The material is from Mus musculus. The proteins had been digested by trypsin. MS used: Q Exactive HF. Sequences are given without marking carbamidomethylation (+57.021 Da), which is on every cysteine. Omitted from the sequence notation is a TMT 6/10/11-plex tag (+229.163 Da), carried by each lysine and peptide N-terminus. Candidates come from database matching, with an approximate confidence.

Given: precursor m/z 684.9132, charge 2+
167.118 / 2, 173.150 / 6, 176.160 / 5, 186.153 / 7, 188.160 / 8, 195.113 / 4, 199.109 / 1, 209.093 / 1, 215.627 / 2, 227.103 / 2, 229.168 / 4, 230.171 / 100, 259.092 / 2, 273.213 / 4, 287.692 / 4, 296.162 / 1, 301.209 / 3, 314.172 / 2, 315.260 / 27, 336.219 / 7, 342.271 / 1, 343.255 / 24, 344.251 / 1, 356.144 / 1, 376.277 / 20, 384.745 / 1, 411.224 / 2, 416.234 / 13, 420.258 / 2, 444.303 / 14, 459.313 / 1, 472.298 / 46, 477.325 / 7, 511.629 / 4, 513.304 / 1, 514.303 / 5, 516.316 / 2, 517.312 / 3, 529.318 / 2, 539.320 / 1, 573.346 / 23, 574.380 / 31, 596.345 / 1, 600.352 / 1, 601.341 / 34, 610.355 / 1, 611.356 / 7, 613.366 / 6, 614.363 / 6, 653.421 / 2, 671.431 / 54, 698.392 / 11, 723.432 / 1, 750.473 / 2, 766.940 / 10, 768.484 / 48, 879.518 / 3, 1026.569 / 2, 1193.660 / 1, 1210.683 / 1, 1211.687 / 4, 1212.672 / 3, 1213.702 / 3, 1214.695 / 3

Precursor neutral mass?
1367.812 Da, obtained as 2 × (m/z − 1.00728).

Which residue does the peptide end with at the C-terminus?
K (lysine).

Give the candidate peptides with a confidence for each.
#1 IEEPPPTK | high

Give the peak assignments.
  376.277 y_1
  477.325 y_2
  574.380 y_3
  671.431 y_4
  336.219 y_4^2+
  768.484 y_5
  384.745 y_5^2+
  1026.569 y_7
  343.255 b_1
  472.298 b_2
  601.341 b_3
  698.392 b_4
  459.313 y_2-H2O
  653.421 y_4-H2O
  750.473 y_5-H2O
  879.518 y_6-H2O
  315.260 a_1
  444.303 a_2
  573.346 a_3
  167.118 int. PP-CO
  195.113 int. PP
  199.109 int. PT
  209.093 int. EP-H2O
  227.103 int. EP
  259.092 int. EE
  296.162 int. PPT
  356.144 int. EEP
  230.171 whole tag

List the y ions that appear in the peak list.
y1, y2, y3, y4, y5 and y7.

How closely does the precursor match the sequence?
Against the calculated m/z of 684.9106, the error is +3.8 ppm.

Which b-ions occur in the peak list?
b1, b2, b3 and b4.

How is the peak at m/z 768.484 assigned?
For m/z 768.484, the assignment is y_5: the last 5 residues (PPPTK), charge 1+.